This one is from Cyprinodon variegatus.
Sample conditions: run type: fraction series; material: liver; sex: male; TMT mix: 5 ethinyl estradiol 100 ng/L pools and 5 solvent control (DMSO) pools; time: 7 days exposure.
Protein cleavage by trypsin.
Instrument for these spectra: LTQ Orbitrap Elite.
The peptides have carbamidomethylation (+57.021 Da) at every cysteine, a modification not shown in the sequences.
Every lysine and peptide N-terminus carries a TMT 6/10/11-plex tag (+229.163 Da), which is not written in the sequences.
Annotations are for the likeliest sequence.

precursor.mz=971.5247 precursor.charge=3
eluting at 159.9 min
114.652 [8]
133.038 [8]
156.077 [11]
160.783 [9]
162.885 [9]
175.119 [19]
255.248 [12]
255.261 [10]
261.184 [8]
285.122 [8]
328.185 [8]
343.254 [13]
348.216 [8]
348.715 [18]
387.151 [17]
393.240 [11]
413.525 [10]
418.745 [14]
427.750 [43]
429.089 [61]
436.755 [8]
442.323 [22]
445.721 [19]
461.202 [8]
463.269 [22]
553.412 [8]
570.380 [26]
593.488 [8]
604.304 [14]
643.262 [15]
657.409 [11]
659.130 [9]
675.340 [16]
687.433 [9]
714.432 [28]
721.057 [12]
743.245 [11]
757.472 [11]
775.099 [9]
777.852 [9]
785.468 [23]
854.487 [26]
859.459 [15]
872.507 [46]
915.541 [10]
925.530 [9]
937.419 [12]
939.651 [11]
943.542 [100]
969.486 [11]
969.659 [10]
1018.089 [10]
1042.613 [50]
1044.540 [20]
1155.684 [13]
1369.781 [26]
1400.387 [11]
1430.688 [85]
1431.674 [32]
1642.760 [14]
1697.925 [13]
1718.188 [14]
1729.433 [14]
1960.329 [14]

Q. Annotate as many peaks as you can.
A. y1 +R = 175.119, y6 = 604.304, y7 +A = 675.340, y9 +AL = 859.459, y11 +GQ = 1044.540, y15 = 1430.688, b1 +L = 343.254, b2 +V = 442.323, b3 +Q = 570.380, b4 +S = 657.409, b5 +G = 714.432, b6 +A = 785.468, b7 +S = 872.507, b8 +A = 943.542, b9 +V = 1042.613, b10 +I = 1155.684, b12 +VD = 1369.781, b7-18 = 854.487, b8-18 = 925.530, a6 = 757.472, a8 = 915.541, IVD internal = 328.185, PSSD internal = 387.151

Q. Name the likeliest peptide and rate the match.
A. LVQSGASAVIVDLPSSDGQALAGSLGDR
Match confidence: almost certain

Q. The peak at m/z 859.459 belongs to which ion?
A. m/z 859.459 represents y9, namely the last 9 residues (ALAGSLGDR), charge 1+.

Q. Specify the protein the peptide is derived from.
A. 3-hydroxyacyl-CoA dehydrogenase type-2 (A0A3Q2DZR4), residues 29 to 56.

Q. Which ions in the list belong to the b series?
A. b1, b2, b3, b4, b5, b6, b7, b8, b9, b10 and b12.